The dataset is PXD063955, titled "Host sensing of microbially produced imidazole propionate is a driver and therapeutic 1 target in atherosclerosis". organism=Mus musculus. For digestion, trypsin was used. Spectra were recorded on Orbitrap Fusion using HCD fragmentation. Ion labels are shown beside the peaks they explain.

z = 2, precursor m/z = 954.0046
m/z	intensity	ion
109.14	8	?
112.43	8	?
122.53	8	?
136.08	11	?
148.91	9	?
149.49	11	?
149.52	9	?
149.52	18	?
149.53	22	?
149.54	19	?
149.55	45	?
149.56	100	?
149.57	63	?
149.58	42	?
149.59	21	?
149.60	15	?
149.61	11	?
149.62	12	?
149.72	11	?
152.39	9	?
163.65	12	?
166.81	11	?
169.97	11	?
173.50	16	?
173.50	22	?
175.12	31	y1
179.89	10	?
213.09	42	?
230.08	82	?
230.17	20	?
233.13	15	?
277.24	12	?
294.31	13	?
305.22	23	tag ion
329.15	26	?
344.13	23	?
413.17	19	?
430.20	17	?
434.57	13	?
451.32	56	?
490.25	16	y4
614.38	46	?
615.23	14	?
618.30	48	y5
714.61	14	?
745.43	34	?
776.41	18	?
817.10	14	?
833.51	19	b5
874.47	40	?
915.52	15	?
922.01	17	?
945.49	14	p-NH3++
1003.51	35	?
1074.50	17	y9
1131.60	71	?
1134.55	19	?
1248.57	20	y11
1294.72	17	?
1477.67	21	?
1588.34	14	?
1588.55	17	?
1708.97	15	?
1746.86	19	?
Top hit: [TMTpro]-LQISSPPFDQPMSR [fairly high, 90%]
Modified residues: a TMTpro tag on the N-terminus
Precursor mass error: +0.2 ppm
Cleavages seen: 5 of 13
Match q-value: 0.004
Source protein: Cyclin-dependent kinase 17 (Cdk17, Q8K0D0)
Observed mass: 1905.995 Da